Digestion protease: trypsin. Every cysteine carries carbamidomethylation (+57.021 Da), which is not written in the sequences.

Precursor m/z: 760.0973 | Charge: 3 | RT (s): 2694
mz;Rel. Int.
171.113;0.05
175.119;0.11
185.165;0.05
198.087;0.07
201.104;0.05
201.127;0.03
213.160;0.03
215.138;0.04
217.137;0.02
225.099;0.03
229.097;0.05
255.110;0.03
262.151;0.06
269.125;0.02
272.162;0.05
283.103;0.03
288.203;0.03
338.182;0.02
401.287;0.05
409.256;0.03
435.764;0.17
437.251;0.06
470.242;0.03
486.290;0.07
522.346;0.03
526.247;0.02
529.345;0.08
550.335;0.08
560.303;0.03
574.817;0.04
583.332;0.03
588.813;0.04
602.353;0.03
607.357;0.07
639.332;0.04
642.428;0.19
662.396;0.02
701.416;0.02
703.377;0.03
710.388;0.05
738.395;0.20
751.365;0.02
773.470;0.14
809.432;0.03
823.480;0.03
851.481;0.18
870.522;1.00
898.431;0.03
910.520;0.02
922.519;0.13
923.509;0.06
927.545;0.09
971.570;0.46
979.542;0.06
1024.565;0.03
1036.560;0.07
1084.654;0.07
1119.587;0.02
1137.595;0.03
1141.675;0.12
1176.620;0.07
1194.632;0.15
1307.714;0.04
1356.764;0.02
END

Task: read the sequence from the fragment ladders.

Given a precursor m/z of 760.0973 and a charge of 3+, the neutral mass equals 2277.270 Da.

Reading from the C-terminal end, the y series starts at water plus a proton (19.018):
y1 175.119: +156.101 = R
y2 288.203: +113.084 = L/I
y3 401.287: +113.084 = L/I
y4 529.345: +128.058 = Q
y5 642.428: +113.083 = L/I
y6 773.470: +131.042 = M
y7 870.522: +97.052 = P
y8 971.570: +101.048 = T
y9 1084.654: +113.084 = L/I
y10 1141.675: +57.021 = G
y 1356.764: +215.089 = a gap that could be N + T, or Q + S
Delta (MH+ - last y): 921.51 = unidentified residues

b series (read from the N-terminus; start 1.007, a proton):
b2 213.160: +212.153 = a gap that could be L/I + V
b4 437.251: +224.091 = a gap that could be H + S
b5 550.335: +113.084 = L/I
b6 607.357: +57.022 = G
b7 738.395: +131.038 = M
b8 851.481: +113.086 = L/I
b9 922.519: +71.038 = A
b10 979.542: +57.023 = G
b11 1036.560: +57.018 = G
b13 1194.632: +158.072 = a gap that could be A + S, or G + T
b14 1307.714: +113.082 = L/I

The complement of y 1141.675 lies 101.05 from b 1036.560: T

Putting the steps together: <gap 212.153><gap 224.091>LGMLAGGTGLTPMLQLLR. This is not a full sequence. L = Leu or Ile.

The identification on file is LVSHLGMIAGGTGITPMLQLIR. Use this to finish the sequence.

- LV: calculated 212.152, observed 212.153
- SH: calculated 224.091, observed 224.091
The whole peptide comes to 2277.270 Da, against 2277.270 measured.

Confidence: 99%
Labelled peaks: 171.113 internal-LG, 175.119 y1, 185.165 a2, 213.160 b2, 215.138 internal-IT, 225.099 internal-SH, 272.162 internal-TGI, 288.203 y2, 338.182 internal-SHL, 401.287 y3, 409.256 a4, 435.764 y7++, 437.251 b4, 470.242 internal-PMLQ, 486.290 y8++, 529.345 y4, 550.335 b5, 560.303 b12-H2O++, 588.813 b13-H2O++, 607.357 b6, 642.428 y5, 738.395 b7, 773.470 y6, 823.480 a8, 851.481 b8, 870.522 y7, 922.519 b9, 971.570 y8, 979.542 b10, 1024.565 y20-H2O++, 1036.560 b11, 1084.654 y9, 1119.587 b12-H2O, 1141.675 y10, 1176.620 b13-H2O, 1194.632 b13, 1307.714 b14, 1356.764 y13